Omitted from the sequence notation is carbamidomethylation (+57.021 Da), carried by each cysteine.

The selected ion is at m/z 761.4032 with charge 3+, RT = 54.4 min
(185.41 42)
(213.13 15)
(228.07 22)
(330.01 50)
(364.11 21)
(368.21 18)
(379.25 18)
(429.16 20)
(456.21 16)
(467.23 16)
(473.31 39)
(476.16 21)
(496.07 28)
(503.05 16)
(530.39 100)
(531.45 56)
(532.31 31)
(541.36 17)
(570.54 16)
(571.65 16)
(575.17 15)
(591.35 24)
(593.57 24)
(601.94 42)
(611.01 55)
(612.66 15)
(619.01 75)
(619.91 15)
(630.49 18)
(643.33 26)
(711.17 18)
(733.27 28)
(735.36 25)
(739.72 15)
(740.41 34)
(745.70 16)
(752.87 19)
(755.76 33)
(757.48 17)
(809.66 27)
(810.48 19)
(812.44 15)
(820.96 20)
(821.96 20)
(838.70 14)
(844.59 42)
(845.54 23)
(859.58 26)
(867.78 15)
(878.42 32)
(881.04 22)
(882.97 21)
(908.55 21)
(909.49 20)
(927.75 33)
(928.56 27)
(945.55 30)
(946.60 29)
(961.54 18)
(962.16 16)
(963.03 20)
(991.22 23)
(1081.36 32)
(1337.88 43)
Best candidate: (fo)-AVMVVHNETATGVTSNIGAVRK, highly likely
Mods: formylation on the N-terminus
Formula: C96H164N30O32S
Calculated monoisotopic mass: 2281.1849 Da
Mass error: +1.3 ppm
Matched intensity: 47%
Bond coverage: 14 of 21
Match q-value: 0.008
Precursor neutral mass: 2281.188 Da
Fragment matches: 530.39 y5 | 619.01 y18 3+ | 611.01 b12-H2O 2+ | 330.01 b3 | 1337.88 b13 | 601.94 y12 2+ | 844.59 y8 | 473.31 y4 | 927.75 y18 2+ | 755.76 precursor-H2O 3+ | 878.42 y17 2+ | 945.55 y9 | 809.66 y16 2+ | 643.33 y6 | 591.35 b11 2+ | 845.54 y8 isotope | 908.55 b8 | 429.16 b4 | 752.87 y15 2+ | 368.21 y11 3+ | 379.25 y7 2+ | 757.48 y7 | 456.21 y4-NH3

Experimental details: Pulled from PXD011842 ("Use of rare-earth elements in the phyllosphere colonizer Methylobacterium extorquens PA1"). The sample was sourced from Methylorubrum extorquens PA1. Sample conditions: strain: PA1; material: bacterial cells. Proteins were digested with trypsin. The fragmentation method was HCD, and the measurements were made on Orbitrap Fusion. The fragment scans are low resolution (about ±0.5 m/z).